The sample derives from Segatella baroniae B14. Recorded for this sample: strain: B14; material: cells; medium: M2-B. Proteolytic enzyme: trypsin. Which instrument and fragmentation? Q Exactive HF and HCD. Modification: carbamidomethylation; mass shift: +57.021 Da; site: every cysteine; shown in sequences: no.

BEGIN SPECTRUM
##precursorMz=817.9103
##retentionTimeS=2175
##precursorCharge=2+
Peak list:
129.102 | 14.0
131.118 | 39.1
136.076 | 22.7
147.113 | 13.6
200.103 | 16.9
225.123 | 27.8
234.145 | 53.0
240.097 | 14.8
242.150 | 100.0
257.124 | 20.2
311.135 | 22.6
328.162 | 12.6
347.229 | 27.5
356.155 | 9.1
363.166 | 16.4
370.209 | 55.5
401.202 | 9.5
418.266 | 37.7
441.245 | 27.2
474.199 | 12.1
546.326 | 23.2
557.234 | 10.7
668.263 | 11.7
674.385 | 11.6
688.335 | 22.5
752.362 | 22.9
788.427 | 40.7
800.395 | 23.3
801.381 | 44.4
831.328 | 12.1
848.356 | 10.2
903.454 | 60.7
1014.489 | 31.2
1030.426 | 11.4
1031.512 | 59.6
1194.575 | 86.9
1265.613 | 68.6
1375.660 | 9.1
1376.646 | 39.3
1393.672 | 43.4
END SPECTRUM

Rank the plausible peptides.
IQQAYQDNQQALSK
Posterior probability: 99%

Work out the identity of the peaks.
147.113 -> y1 +K; 234.145 -> y2 +S; 347.229 -> y3 +L; 418.266 -> y4 +A; 546.326 -> y5 +Q; 674.385 -> y6 +Q; 788.427 -> y7 +N; 903.454 -> y8 +D; 1031.512 -> y9 +Q; 1194.575 -> y10 +Y; 1265.613 -> y11 +A; 1393.672 -> y12 +Q; 242.150 -> b2 +IQ; 370.209 -> b3 +Q; 441.245 -> b4 +A; 129.102 -> y1-H2O; 1014.489 -> y9-NH3; 1375.660 -> y12-H2O; 1376.646 -> y12-NH3; 688.335 -> y12-H2O^2; 752.362 -> y13-H2O^2; 225.123 -> b2-NH3; 200.103 -> internal QA; 257.124 -> internal QQ; 328.162 -> internal QQA; 363.166 -> internal QAY; 136.076 -> Imm-Y

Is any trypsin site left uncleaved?
None were missed.

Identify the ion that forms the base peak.
What appears at m/z 242.150 is b2, namely the first 2 residues (IQ), charge 1+.